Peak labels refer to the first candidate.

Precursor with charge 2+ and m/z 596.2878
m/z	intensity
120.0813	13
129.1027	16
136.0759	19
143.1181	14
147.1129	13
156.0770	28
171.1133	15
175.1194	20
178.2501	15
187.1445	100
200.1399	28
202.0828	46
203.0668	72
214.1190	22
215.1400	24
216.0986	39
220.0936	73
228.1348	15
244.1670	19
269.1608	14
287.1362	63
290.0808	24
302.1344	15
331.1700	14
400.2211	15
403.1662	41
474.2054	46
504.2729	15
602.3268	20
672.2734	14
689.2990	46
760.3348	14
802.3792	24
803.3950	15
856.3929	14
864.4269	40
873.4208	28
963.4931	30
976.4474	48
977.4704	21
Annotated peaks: 220.0936 = y2+ +NS, 216.0986 = b2+ +TN, 287.1362 = b3+ +A, 400.2211 = b4+ +I, 689.2990 = b6+ +C(+57.02)E, 802.3792 = b7+ +I, 873.4208 = b8+ +A, 202.0828 = y2-H2O+, 203.0668 = y2-NH3+, 302.1344 = y3-NH3+, 672.2734 = b6-NH3+, 856.3929 = b8-NH3+, 403.1662 = internal IC(+57.02)E, 474.2054 = internal AIC(+57.02)E
Proposed peptides:
1. TNAIC(+57.02)EIAVNS 99%
PTMs: carbamidomethylation on C5; Formula: C48H82N14O19S; Precursor error: +0.8 ppm; Measured neutral mass: 1190.561 Da; Residues whose order the peaks leave open: T1-N2, C5-E6, N10-S11

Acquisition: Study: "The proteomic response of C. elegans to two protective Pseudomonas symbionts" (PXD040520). The sample derives from Caenorhabditis elegans. Proteins were cut into peptides with trypsin. Instrument: Orbitrap Fusion Lumos, HCD.